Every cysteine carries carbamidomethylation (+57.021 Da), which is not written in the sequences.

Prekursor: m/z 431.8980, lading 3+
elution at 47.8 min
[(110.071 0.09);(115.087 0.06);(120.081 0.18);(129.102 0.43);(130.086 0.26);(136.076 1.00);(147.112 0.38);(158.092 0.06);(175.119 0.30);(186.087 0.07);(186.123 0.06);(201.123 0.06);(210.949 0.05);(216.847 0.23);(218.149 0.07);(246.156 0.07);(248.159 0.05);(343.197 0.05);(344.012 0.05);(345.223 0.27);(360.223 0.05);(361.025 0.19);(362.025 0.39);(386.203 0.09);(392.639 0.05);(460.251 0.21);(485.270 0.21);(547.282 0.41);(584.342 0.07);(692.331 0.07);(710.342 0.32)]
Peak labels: 136.076 (imm Y); 547.282 (y(5)); 710.342 (y(6)); 175.119 (y(1)); 345.223 (y(3)); 485.270 (b(5)); 460.251 (y(4)); 386.203 (b(4)); 692.331 (y(6)-H2O); 246.156 (y(2)); 584.342 (b(6)); 115.087 (a(2)); 158.092 (y(1)-NH3); 343.197 (int(KDV))
Likeliest peptide: AAKDVVYSDVAR [0.99]
Molecular formula: C56H92N16O19
Theoretical neutral mass: 1292.6725 Da
Precursor error: -0.2 ppm
Bonds covered: 8 of 11
Source protein: Chaperonin GroEL (groEL, B9L698)
Observed mass: 1292.672 Da

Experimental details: The sample is from Nautilia sp. PV-1. Sample conditions: strain: PV-1; material: cells; genome: NZ_CP026530. Digestion protease: trypsin. Instrument = Q Exactive HF.